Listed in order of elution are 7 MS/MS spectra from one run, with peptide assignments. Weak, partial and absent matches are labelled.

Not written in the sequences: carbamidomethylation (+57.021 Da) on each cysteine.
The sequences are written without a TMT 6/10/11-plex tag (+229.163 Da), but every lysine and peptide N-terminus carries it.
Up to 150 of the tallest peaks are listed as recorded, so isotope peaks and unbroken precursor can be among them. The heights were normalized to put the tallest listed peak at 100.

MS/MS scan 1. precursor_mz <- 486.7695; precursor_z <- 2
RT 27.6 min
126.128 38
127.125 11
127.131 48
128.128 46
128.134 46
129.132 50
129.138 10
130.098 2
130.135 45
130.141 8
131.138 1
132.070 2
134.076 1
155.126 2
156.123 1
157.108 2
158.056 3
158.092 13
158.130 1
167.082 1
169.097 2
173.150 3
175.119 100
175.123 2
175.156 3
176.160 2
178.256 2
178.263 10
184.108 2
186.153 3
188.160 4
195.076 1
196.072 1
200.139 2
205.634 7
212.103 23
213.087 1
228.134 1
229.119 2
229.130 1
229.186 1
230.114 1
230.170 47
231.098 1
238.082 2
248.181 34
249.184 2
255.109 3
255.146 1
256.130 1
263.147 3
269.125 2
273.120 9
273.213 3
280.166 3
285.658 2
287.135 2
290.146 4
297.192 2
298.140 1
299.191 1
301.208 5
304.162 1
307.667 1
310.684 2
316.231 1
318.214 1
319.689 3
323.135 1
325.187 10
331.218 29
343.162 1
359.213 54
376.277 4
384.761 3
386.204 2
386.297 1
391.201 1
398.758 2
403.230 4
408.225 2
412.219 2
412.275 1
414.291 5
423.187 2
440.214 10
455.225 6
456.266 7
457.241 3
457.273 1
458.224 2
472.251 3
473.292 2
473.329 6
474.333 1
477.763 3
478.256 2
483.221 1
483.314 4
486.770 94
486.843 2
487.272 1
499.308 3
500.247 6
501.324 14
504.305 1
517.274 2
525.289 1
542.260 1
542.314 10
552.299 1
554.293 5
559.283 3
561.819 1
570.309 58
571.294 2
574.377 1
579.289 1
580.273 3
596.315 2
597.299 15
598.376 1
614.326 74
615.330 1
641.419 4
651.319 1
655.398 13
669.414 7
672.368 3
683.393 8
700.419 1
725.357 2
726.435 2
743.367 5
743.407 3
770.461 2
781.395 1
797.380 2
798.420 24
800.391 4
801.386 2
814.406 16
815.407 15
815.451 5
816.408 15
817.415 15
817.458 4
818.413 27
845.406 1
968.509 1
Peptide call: no confident match

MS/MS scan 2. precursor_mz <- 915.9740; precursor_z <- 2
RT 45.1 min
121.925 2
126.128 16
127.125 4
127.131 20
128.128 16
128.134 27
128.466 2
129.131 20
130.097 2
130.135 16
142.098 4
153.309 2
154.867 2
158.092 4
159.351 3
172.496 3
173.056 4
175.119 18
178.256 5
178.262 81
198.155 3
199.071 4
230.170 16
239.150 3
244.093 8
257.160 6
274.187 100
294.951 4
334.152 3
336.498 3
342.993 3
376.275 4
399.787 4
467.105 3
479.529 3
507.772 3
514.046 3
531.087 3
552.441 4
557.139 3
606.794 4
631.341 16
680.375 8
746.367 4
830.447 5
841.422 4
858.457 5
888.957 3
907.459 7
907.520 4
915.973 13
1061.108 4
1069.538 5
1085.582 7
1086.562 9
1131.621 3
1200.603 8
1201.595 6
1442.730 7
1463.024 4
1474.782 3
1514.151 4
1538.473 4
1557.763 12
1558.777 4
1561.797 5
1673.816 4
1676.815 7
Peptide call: none found

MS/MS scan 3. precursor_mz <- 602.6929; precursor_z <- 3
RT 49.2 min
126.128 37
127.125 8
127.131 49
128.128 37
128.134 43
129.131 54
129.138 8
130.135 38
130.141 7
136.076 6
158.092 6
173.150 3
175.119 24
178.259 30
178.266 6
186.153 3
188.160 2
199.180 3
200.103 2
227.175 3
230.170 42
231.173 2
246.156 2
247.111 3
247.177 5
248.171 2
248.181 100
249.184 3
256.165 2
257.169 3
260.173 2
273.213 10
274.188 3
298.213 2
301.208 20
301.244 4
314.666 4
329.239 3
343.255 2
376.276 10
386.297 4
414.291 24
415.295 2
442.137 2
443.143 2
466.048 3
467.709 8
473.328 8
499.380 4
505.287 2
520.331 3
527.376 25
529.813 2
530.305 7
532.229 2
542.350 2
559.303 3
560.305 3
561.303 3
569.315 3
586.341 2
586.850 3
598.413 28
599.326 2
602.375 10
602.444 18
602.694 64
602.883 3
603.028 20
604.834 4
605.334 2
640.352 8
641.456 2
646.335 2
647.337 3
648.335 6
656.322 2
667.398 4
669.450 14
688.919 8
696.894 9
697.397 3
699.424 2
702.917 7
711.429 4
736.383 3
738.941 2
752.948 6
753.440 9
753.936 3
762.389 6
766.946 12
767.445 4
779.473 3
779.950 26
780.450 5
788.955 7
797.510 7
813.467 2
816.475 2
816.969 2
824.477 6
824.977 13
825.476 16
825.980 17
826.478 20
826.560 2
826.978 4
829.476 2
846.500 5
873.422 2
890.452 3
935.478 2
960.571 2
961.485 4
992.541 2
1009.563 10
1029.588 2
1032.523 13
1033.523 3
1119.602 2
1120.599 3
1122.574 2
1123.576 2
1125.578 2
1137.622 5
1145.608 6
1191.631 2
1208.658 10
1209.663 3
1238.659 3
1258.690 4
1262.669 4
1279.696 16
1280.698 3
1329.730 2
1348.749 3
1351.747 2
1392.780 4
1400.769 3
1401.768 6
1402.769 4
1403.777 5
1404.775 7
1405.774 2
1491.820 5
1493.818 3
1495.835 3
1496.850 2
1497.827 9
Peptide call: none found

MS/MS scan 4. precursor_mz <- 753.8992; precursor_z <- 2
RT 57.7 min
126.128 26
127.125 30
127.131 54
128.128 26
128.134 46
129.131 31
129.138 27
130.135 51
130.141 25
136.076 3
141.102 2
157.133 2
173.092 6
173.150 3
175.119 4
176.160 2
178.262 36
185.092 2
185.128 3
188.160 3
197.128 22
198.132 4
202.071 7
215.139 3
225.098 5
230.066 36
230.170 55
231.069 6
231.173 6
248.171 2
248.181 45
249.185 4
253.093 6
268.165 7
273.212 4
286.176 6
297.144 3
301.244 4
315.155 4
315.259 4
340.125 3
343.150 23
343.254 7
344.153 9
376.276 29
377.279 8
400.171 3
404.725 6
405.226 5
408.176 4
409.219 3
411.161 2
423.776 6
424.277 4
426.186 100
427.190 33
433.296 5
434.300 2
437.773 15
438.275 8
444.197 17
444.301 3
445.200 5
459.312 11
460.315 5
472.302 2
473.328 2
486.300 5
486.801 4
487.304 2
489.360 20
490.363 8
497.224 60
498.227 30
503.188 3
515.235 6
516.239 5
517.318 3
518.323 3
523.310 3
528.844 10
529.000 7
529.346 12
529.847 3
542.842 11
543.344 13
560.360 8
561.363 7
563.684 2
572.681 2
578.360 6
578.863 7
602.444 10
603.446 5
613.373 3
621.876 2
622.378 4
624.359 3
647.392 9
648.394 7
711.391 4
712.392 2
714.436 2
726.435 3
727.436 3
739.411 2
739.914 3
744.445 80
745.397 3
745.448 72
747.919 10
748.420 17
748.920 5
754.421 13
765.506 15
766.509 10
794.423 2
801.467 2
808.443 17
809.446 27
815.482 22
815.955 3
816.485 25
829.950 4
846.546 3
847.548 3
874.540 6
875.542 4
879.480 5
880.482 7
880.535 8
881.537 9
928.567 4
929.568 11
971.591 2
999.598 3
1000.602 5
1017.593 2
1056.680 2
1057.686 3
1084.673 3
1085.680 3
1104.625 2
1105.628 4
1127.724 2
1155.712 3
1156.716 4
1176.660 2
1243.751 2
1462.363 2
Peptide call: no confident match

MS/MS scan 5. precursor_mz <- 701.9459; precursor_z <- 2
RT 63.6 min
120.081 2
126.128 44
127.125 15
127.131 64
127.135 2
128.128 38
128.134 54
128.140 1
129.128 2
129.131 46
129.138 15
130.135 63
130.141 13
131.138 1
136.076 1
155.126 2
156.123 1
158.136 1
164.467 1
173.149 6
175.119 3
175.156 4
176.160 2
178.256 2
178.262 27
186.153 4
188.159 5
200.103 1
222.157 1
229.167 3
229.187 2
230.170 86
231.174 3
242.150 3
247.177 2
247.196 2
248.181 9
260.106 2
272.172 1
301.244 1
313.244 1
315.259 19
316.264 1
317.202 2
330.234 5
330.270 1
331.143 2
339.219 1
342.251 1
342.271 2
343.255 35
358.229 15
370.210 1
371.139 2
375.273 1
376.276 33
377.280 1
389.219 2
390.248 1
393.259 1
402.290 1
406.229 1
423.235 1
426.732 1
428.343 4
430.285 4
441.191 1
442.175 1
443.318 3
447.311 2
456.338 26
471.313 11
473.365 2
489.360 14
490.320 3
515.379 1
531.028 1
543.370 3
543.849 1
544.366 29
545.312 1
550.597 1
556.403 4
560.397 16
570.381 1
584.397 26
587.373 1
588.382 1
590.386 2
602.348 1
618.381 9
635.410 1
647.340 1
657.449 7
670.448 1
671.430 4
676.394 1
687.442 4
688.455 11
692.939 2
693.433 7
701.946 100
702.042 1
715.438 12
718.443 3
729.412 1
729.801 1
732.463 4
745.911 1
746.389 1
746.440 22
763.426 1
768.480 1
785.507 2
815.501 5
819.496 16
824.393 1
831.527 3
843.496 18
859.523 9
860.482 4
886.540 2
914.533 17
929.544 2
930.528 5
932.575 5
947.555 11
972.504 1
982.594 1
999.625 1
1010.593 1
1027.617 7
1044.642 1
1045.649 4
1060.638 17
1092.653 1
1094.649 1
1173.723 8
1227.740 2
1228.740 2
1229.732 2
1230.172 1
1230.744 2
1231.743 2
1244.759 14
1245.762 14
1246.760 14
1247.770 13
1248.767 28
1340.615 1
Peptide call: LLQMQALK, probability 98%
Annotated peaks:
reporter ion	126.128
reporter ion	127.125
reporter ion	127.131
reporter ion	127.135
reporter ion	128.128
reporter ion	128.134
reporter ion	128.140
reporter ion	129.128
reporter ion	129.131
reporter ion	129.138
reporter ion	130.135
reporter ion	130.141
reporter ion	131.138
int(QA)	200.103
cleaved tag	230.170
cleaved tag isotope	231.174
int(LQ)	242.150
int(QM)	260.106
a1	315.259
a1 isotope	316.264
int(MQA)	331.143
b1	343.255
y1	376.276
y1 isotope	377.280
a2	428.343
b2	456.338
y2	489.360
y3-NH3	543.370
a3	556.403
y3	560.397
b3	584.397
y4-H2O	670.448
y4-NH3	671.430
a4	687.442
y4	688.455
precursor-H2O 2+	692.939
precursor-NH3 2+	693.433
precursor 2+	701.946
b4	715.438
a5	815.501
y5	819.496
b5	843.496
a6	886.540
b6	914.533
y6-NH3	930.528
y6	947.555
a7	999.625
b7-NH3	1010.593
b7	1027.617
y7	1060.638

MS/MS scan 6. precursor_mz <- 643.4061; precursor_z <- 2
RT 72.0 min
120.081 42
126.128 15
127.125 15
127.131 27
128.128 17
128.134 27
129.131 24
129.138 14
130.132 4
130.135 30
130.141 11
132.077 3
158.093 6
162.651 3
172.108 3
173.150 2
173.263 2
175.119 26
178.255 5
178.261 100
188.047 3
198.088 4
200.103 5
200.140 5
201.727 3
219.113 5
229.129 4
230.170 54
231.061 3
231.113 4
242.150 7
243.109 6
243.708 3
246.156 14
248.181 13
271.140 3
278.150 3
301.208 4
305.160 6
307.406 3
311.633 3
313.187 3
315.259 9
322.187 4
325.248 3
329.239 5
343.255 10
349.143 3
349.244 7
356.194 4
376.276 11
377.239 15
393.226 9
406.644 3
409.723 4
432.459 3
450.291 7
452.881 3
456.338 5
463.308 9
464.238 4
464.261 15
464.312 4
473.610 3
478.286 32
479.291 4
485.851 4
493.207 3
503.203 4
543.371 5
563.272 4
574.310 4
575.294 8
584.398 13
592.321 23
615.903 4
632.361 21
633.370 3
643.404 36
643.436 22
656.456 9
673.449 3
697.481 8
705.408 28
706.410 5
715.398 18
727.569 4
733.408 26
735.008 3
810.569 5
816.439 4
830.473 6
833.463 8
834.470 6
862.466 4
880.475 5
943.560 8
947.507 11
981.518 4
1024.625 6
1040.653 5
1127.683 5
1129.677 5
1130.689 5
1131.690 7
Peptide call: IIQLLTEAR, probability 85%
Annotated peaks:
reporter ion	126.128
reporter ion	127.125
reporter ion	127.131
reporter ion	128.128
reporter ion	128.134
reporter ion	129.131
reporter ion	129.138
reporter ion	130.132
reporter ion	130.135
reporter ion	130.141
y1-NH3	158.093
y1	175.119
y2-NH3	229.129
cleaved tag	230.170
y2	246.156
a1	315.259
b1	343.255
b2	456.338
b3	584.398
precursor 2+	643.404
b4	697.481
b5	810.569
y7	830.473
y8	943.560
b7	1040.653
Probable second peptide in the scan: FTPGTFTNQIQAAFR (3+), giving y2 322.187, y3 393.226, y4 464.261, b2 478.286, y5 592.321, b4 632.361, y6 705.408, b5 733.408, y7 833.463, b6 880.475, y8 947.507

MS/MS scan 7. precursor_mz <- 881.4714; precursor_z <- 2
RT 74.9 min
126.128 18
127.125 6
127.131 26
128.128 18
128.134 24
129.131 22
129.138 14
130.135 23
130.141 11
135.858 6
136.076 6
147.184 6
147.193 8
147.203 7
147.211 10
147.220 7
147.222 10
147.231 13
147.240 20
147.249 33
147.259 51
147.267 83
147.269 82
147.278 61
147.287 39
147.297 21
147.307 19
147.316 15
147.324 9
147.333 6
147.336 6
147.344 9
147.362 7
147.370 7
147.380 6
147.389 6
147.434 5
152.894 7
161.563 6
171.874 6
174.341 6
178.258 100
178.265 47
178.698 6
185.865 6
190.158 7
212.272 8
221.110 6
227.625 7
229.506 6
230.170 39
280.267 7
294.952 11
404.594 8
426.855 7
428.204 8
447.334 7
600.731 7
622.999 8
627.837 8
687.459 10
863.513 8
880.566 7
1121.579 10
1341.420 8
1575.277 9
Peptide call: no confident match

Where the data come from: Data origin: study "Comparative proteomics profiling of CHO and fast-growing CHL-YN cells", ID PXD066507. This one is from Cricetulus griseus. Experimental condition: tmt channels: CHO-K1-IgG cells, CHL-YN-IgG cells, lung tissue (triplicates); fraction: 23. The sample was digested using trypsin. Fragmentation: HCD; instrument: Orbitrap Fusion Lumos.